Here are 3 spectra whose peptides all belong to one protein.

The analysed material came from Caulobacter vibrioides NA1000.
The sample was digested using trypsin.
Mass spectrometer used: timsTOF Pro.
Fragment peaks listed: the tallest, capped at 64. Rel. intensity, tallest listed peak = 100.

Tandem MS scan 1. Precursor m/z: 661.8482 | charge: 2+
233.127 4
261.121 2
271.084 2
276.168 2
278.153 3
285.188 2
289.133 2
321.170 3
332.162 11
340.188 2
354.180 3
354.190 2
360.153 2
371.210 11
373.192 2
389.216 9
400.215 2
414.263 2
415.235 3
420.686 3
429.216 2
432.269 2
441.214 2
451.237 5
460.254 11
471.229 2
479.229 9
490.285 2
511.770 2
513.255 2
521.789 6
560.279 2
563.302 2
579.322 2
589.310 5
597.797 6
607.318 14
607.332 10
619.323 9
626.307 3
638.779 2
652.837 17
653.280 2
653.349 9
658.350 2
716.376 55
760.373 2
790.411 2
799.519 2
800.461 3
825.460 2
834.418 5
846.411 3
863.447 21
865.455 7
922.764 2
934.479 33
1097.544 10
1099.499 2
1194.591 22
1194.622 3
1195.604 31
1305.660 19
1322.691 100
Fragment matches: 233.13 (internal PY-CO), 261.12 (internal PY), 332.16 (internal PYA), 340.19 (internal PEL), 371.21 (b3-H2O), 389.22 (b3), 460.25 (b4), 471.23 (internal PELM), 479.23 (internal PYAF), 490.29 (y4), 589.31 (b5-H2O), 597.80 (y10++), 607.32 (b5), 619.32 (y5), 652.84 (precursor-H2O++), 716.38 (y6), 846.41 (y7-NH3), 863.45 (y7), 934.48 (y8), 1097.54 (y9), 1194.59 (y10), 1195.60 (y10 isotope), 1322.69 (precursor)
Best match: KPYAFPELMAR (99%)

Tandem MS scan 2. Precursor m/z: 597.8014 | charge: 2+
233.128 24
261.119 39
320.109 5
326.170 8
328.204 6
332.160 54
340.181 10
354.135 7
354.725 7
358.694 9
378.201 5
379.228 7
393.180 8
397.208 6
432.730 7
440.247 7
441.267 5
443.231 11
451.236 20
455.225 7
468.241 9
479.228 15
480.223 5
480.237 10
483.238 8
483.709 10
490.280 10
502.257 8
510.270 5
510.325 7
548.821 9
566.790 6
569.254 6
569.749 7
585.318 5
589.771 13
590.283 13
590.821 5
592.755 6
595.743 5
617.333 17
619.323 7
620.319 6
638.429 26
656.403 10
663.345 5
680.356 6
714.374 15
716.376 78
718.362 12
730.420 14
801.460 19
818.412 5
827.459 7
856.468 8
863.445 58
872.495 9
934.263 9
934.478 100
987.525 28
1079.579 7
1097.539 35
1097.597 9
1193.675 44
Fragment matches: 233.13 (a2), 332.16 (b3), 358.69 (y6++), 451.24 (a4), 479.23 (b4), 490.28 (y4), 619.32 (y5), 716.38 (y6), 818.41 (b7), 863.45 (y7), 934.48 (y8), 1097.54 (y9)
Best match: PYAFPELMAR (99%)

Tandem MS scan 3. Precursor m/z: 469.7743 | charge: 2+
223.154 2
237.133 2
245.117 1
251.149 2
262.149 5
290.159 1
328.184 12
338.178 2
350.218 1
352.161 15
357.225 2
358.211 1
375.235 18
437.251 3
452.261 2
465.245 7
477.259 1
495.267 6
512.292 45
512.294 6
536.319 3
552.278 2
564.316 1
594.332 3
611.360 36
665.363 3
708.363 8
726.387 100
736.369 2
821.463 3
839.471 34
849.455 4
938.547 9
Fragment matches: 223.15 (internal HI-CO), 237.13 (internal VH), 251.15 (internal HI), 262.15 (y2), 328.18 (b3), 350.22 (internal VHI), 352.16 (internal DVH), 357.23 (y3-H2O), 358.21 (y3-NH3), 375.24 (y3), 437.25 (internal VHIS), 465.25 (internal IDVH), 495.27 (y4-NH3), 512.29 (y4), 536.32 (a5), 564.32 (b5), 594.33 (y5-NH3), 611.36 (y5), 726.39 (y6), 821.46 (y7-H2O), 839.47 (y7)
Best match: VIDVHISR (99%)

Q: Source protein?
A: Two-component response regulator (CCNA_02845, A0A0H3CD88).

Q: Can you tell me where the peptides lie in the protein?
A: KPYAFPELMAR (101-111), PYAFPELMAR (102-111), VIDVHISR (190-197).

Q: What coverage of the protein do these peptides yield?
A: Out of 223 residues, 19; that is 9%.